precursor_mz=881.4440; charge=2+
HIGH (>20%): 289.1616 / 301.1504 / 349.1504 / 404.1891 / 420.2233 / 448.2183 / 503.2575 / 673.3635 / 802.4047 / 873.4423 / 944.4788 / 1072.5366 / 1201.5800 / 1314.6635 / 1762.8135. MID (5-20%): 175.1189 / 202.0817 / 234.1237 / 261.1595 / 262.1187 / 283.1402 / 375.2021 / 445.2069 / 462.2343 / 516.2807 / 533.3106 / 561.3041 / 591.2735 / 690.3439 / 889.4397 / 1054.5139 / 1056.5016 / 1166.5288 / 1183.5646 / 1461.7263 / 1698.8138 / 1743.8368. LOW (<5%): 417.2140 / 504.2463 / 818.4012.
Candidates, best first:
* VSNFLEQAAEGLVDGGR [0.99]
Elemental formula: C75H120N22O27
Monoisotopic mass: 1760.8693 Da
Precursor error: +2.3 ppm
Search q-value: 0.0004
Observed mass: 1760.873 Da
Order taken from the database: V1-N3, G11-L12
Assigned peaks: 175.1189 y(1), 202.0817 SN internal, 234.1237 NF-CO internal, 261.1595 FL internal, 262.1187 NF internal, 283.1402 b(3)-H2O, 289.1616 y(3), 301.1504 b(3), 349.1504 SNF internal, 375.2021 NFL internal, 404.1891 y(4), 420.2233 a(4), 448.2183 b(4), 462.2343 SNFL internal, 503.2575 y(5), 504.2463 NFLE internal, 533.3106 a(5), 561.3041 b(5), 673.3635 y(7), 690.3439 b(6), 802.4047 y(8), 818.4012 b(7), 873.4423 y(9), 889.4397 b(8), 944.4788 y(10), 1072.5366 y(11), 1183.5646 y(12)-H2O, 1201.5800 y(12), 1314.6635 y(13), 1461.7263 y(14)

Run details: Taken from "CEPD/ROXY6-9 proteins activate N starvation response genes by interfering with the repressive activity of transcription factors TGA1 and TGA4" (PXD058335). Sample from Arabidopsis thaliana. The sample: strain: Col-0; material: root; treatment: biotin 150 µM, 1 h; extract: streptavidin pull-down of biotinylated proteins. Protease used: trypsin. Source instrument: Q Exactive HF. Multiply charged fragments may be listed at their singly charged m/z, since the data were charge-deconvoluted.